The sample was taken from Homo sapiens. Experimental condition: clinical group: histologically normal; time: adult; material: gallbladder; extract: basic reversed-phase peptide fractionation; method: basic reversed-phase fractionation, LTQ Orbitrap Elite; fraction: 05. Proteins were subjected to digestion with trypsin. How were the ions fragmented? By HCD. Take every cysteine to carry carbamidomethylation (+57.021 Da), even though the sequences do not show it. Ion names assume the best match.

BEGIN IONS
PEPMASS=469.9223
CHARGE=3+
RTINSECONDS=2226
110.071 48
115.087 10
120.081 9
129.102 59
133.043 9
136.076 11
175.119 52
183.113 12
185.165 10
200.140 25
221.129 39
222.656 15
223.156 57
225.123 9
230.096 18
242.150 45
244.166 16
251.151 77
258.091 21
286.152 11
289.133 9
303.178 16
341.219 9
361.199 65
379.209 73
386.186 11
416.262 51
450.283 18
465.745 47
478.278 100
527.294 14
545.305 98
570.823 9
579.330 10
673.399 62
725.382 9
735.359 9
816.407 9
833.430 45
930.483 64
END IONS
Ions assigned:
immonium H 110.071
immonium C(cam) 133.043
y1 175.119
a2 223.156
internal-PC-CO 230.096
internal-LQ 242.150
b2 251.151
internal-PC 258.091
y2-NH3 286.152
internal-CK 289.133
y2 303.178
internal-LQV 341.219
b3-H2O 361.199
b3 379.209
internal-PCK 386.186
y3 416.262
a4 450.283
y7 2+ 465.745
b4 478.278
y4-H2O 527.294
y4 545.305
y5 673.399
b6 735.359
y6-NH3 816.407
y6 833.430
y7 930.483
Candidate: HLQVPCKELQR
Match probability: 99%
Explained intensity: 81%; Bonds covered: 9 of 10; Source protein: LRRN4 C-terminal-like protein (LRRN4CL, Q8ND94); Observed mass: 1406.745 Da; Order not fixed by the main ion series: H1-L2